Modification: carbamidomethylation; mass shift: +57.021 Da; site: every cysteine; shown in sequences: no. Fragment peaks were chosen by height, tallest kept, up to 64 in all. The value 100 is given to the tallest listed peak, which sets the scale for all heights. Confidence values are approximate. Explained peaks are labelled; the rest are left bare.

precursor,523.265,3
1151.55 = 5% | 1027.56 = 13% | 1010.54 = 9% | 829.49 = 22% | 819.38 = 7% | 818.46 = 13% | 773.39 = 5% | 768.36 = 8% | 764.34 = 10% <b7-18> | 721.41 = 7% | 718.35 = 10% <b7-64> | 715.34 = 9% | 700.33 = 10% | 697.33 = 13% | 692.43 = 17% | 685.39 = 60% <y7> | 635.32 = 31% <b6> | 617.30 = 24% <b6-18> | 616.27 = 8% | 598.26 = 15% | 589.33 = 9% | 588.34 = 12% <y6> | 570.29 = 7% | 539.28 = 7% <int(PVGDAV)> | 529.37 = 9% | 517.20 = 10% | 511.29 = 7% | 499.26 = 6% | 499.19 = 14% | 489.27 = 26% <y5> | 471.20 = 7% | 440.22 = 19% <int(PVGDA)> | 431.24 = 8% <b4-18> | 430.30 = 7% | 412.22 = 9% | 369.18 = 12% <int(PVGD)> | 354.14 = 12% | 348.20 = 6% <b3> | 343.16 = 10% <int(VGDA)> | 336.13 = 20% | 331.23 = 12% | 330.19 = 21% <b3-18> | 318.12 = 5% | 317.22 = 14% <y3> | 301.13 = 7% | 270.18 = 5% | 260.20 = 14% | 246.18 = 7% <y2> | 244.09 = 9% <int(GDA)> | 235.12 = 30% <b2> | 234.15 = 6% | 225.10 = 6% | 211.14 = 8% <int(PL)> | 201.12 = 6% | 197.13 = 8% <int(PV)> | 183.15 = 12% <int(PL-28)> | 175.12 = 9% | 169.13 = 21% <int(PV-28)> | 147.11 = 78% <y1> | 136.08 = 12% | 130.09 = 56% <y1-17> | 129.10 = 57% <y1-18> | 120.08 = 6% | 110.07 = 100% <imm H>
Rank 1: HPLTGEM(ox)TPVGDAVK, very high
Mods: oxidation on M7
Calculated mass: 1566.7712 Da
Share of listed intensity explained: 64%
Bond coverage: 9 of 14
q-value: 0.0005

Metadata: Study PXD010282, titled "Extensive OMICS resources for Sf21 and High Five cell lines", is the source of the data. Species in the dataset: Spodoptera frugiperda and Trichoplusia ni. Experimental condition: strain: Sf21; material: cells; extract: tryptic peptides, high pH reversed-phase prefractionated; method: MaxQuant Andromeda peak list, HCD FTMS. The proteins were cleaved with trypsin. The software merged each recognised isotope cluster into one peak at charge 1.